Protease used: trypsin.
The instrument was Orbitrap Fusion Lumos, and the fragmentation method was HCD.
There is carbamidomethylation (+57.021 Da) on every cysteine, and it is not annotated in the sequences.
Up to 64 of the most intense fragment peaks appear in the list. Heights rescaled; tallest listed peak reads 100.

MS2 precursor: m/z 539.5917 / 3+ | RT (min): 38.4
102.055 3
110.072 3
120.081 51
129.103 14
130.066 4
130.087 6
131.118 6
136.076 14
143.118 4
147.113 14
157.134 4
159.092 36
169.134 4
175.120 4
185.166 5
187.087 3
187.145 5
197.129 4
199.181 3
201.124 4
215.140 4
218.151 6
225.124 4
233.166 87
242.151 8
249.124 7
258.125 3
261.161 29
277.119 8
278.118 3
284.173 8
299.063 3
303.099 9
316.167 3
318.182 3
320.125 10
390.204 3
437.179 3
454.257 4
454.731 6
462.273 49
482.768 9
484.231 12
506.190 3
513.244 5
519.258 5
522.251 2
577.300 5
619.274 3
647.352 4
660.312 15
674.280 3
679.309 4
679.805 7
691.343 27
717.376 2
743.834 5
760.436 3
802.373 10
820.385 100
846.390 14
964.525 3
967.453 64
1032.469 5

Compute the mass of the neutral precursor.
1615.753 Da, the result of (m/z minus 1.00728) times 3.

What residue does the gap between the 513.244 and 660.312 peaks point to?
The gap comes to 147.068. The residue that fits is phenylalanine (F), residue mass 147.068.

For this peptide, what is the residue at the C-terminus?
Lysine, K.

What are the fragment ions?
147.113 = y1, 284.173 = y2, 513.244 = y4, 660.312 = y5, 846.390 = y6, 1032.469 = y7, 242.151 = b2, 129.103 = y1-18, 130.087 = y1-17, 679.309 = y11-18^2, 679.805 = y11-17^2, 743.834 = y12-17^2, 225.124 = b2-17, 110.072 = imm(H), 120.081 = imm(F), 159.092 = imm(W)

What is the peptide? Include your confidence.
IQQGSAWWFNDHK
Assignment confidence: 99%
Alternatives: none
Another precursor seems to contribute: LGFLKGWEK, charge 2, m/z 539.31; its peaks: 318.182 = b3, 519.258 = y4, 647.352 = y5, 760.436 = y6, 964.525 = y8